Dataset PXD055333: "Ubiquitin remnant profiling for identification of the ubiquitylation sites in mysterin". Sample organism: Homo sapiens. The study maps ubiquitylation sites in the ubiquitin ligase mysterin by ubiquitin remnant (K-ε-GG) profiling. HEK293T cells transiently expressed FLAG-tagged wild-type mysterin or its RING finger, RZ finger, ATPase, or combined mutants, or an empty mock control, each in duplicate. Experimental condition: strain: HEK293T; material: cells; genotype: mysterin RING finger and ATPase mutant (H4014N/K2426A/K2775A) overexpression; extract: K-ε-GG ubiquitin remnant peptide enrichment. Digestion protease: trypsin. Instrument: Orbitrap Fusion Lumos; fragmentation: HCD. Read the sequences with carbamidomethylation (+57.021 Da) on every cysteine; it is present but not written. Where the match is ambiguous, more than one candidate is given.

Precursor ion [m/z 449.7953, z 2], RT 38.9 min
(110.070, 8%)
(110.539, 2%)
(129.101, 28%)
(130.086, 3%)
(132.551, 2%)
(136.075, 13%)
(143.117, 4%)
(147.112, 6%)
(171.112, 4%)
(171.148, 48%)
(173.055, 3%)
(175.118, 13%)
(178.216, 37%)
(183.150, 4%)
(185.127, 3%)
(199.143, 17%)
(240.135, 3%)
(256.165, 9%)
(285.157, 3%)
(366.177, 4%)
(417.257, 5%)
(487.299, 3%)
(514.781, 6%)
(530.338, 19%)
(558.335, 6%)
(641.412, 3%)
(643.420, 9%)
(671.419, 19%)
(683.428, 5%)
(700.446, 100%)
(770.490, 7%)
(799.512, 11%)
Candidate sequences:
#1 VVGIIK(gg)R | 99%
PTMs: a diglycine remnant of ubiquitin on K6
Chemical formula: C40H75N13O10
Calculated monoisotopic mass: 897.5760 Da
Intensity explained: 58%
Bond coverage: 6 of 6
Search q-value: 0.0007
Source protein: Exosome complex exonuclease RRP44 (DIS3, Q9Y2L1)
Organism: Homo sapiens
Precursor neutral mass: 897.576 Da
Residues the ladder does not order: none
Fragment matches: 143.117 is int GI-28, 171.112 is int GI, 171.148 is a2, 175.118 is y1, 199.143 is b2, 256.165 is b3, 417.257 is y2, 530.338 is y3, 643.420 is y4, 700.446 is y5, 799.512 is y6